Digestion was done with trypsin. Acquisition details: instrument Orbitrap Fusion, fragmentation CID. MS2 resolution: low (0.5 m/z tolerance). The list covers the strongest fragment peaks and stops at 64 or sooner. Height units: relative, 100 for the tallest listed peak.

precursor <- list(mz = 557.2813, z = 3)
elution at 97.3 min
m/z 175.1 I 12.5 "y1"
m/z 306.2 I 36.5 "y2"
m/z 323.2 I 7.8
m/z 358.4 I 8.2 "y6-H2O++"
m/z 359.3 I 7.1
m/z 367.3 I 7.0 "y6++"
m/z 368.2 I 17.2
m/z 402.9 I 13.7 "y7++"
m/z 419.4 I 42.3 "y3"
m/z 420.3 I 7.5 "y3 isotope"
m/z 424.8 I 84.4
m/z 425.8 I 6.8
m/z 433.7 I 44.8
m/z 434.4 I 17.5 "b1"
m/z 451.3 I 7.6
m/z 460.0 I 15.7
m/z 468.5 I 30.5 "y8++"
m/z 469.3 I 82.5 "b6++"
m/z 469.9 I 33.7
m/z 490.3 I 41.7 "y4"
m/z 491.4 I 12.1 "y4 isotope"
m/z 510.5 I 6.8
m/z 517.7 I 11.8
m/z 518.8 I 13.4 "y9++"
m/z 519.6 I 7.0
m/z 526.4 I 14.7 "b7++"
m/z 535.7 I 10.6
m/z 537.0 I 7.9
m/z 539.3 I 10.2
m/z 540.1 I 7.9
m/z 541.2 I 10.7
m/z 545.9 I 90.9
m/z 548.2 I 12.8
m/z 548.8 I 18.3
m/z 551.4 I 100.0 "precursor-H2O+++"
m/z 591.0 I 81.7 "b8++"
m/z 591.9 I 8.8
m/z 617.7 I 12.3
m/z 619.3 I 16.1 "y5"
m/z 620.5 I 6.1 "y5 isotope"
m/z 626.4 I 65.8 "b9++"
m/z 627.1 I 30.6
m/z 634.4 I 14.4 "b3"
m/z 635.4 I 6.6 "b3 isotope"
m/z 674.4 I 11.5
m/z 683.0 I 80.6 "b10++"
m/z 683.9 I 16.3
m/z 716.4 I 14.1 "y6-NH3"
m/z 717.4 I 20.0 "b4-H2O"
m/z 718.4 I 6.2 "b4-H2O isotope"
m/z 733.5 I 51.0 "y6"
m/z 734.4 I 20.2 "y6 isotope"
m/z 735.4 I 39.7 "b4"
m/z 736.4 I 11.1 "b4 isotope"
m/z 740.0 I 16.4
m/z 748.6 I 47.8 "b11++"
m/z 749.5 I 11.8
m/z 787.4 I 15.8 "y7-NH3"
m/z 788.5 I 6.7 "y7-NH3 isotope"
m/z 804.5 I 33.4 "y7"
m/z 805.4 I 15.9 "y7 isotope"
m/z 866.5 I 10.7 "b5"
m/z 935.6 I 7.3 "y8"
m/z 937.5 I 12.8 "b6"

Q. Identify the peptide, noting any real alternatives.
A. {"[+304.2071]-EEATMANEALMR": "99%"}

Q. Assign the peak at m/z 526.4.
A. The peak at m/z 526.4 comes from b7++, that is, the first 7 residues (EEATMAN), charge 2+.

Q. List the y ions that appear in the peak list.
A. y1, y2, y3, y4, y5, y6, y7, y8 and y9.

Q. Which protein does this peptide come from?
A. Merlin (NF2, P35240), residues 365 to 376.